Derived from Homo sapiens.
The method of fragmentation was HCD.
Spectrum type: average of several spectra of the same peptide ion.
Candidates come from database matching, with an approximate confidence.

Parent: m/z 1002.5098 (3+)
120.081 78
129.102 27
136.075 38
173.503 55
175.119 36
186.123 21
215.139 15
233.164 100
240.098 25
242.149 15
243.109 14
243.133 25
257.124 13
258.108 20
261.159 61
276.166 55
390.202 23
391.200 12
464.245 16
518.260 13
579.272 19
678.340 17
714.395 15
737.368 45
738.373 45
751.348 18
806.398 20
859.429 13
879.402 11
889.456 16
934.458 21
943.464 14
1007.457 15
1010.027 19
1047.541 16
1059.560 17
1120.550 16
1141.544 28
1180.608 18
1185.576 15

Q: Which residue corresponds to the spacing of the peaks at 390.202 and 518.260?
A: Gap of 128.058 observed, consistent with residue mass 128.059 for glutamine (Q).

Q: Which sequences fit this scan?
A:
1. FLEQQNQVLQTKWELLQQM(ox)NVDTR, 0.99

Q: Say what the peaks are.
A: 233.164 is a2, 120.081 is Imm-F, 261.159 is b2, 276.166 is y2, 175.119 is y1, 240.098 is int EQ-H2O, 243.133 is int LE, 390.202 is b3, 258.108 is int EQ, 1010.027 is y16++, 751.348 is y6, 1180.608 is y19++, 1059.560 is y17++, 1120.550 is y9, 889.456 is y14++, 215.139 is int LE-CO, 1007.457 is y8, 242.149 is int LQ, 243.109 is int QN, 943.464 is y8-CH4SO, 518.260 is b4, 257.124 is int QQ, 391.200 is y3, 879.402 is y7

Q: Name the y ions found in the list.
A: y1, y2, y3, y6, y7, y8, y9, y14, y16, y17 and y19.

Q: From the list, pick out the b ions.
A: b2, b3 and b4.

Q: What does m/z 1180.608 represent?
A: m/z: 1180.608 | Ion: y19++ | Description: the last 19 residues (NQVLQTKWELLQQMNVDTR), charge 2+

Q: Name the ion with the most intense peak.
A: For m/z 233.164, the assignment is a2: the first 2 residues (FL), charge 1+, minus CO.